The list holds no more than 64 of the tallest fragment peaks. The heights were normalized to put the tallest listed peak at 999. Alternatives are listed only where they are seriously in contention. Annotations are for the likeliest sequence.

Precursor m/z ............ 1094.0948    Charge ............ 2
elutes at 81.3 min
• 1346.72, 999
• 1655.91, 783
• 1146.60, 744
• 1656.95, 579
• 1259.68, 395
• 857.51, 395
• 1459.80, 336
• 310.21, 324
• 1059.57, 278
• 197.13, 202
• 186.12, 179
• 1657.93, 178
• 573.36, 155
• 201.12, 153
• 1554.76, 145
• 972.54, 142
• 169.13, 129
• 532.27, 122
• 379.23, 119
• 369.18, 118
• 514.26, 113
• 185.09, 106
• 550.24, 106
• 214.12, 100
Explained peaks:
  573.36 y5
  857.51 y8 +NAV
  972.54 y9 +N[+0.9840]
  1059.57 y10 +S
  1146.60 y11 +S
  1259.68 y12 +I
  1346.72 y13 +S
  1459.80 y14 +I
  1655.91 y16 +PV
  201.12 b2 +LS
  532.27 b5 +TTE
  514.26 b5-H2O
  169.13 int(PV-CO)
  197.13 int(PV)
  310.21 int(PVI)
Likeliest peptide: LSTTEPVISISSN[+0.9840]NAVIELAK, probability 95%
Modified residues: deamidation on N13; Chemical formula: C95H163N23O35; Calculated monoisotopic mass: 2186.1682 Da; Intensity explained: 76%; Organism: Homo sapiens; Precursor neutral mass: 2186.175 Da

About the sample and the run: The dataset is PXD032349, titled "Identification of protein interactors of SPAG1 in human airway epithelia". organism=Homo sapiens. Enzyme: trypsin. These are HCD spectra acquired on Q Exactive HF.